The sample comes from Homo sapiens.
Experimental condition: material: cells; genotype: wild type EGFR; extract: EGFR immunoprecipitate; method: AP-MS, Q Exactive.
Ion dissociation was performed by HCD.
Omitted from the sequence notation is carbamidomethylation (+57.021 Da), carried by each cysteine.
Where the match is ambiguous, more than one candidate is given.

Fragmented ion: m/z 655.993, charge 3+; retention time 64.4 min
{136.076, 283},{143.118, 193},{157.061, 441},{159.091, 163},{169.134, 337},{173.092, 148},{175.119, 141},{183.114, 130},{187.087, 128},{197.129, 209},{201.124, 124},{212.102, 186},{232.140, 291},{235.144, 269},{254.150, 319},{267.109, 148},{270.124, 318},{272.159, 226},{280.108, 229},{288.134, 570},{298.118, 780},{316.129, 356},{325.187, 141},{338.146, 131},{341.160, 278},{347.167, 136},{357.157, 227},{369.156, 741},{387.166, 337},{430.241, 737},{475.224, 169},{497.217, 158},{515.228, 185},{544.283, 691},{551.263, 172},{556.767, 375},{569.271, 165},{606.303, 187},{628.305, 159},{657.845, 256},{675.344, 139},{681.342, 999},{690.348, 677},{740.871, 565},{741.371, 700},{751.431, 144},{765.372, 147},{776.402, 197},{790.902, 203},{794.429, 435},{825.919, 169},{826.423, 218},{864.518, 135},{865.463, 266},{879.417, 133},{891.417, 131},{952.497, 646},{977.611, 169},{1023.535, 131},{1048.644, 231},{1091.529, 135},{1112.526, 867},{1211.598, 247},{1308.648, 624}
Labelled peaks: immonium W (159.091); internal PV-CO (169.134); internal TA (173.092); y1 (175.119); internal VT-H2O (183.114); internal PV (197.129); internal VT (201.124); internal NP (212.102); y2 (232.140); internal AVT-H2O (254.150); internal AVT (272.159); a2 (288.134); b2-H2O (298.118); b2 (316.129); internal PVC (357.157); b3-H2O (369.156); b3 (387.166); y4 (430.241); internal PVCSA (515.228); y5 (544.283); y10(2+) (556.767); b5-H2O (569.271); y11(2+) (606.303); y6 (681.342); y13(2+) (690.348); y14(2+) (740.871); y14(2+) M+1 (741.371); y7 (794.429); y16(2+) (825.919); y16(2+) M+1 (826.423); y8 (865.463); y9 (952.497); y10 (1112.526); y11 (1211.598); y12 (1308.648)
Proposed peptide: EWAVTAPVCSAIHNPTGR 99%
Modifications: only the fixed ones
Chemical formula: C85H132N26O26S
Monoisotopic mass: 1964.9527 Da
Bond coverage: 15 of 17
From protein: Protein arginine N-methyltransferase 5 (PRMT5, O14744)
Protein positions: 614-631